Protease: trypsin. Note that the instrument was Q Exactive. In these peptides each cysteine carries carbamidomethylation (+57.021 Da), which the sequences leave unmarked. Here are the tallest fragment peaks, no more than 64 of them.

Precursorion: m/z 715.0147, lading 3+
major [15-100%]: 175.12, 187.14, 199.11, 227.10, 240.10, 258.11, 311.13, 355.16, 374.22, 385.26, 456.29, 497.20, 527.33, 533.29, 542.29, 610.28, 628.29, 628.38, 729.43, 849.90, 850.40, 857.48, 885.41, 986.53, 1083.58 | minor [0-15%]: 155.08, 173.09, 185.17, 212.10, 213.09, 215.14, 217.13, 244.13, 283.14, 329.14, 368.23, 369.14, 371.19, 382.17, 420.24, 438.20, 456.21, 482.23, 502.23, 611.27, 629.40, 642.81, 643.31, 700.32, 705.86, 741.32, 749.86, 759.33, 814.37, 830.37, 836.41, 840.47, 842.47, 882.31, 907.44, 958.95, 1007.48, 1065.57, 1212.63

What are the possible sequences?
EQAADLMATEPEQTTAAPLR
Confidence in the match: secure, 99%
Next best: n/a

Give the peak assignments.
internal AT-H2O 155.08, internal AT 173.09, y1 175.12, internal EP-CO 199.11, internal EP 227.10, b2-H2O 240.10, internal TAA 244.13, b2 258.11, b3-H2O 311.13, b3 329.14, internal PEQ 355.16, y3-NH3 368.23, internal AADL 371.19, b4-H2O 382.17, y3 385.26, y8-H2O++ 420.24, internal PEQT 456.21, y4 456.29, b5-H2O 497.20, y5 527.33, y10-H2O++ 533.29, y10++ 542.29, b6-H2O 610.28, b6 628.29, y6 628.38, y7 729.43, b7-H2O 741.32, y14-NH3++ 749.86, b7 759.33, b8 830.37, y8 857.48, y9 986.53, y10-H2O 1065.57, y10 1083.58, y11 1212.63

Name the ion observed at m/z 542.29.
The ion observed at m/z 542.29 is y10++. It represents the last 10 residues (PEQTTAAPLR), charge 2+.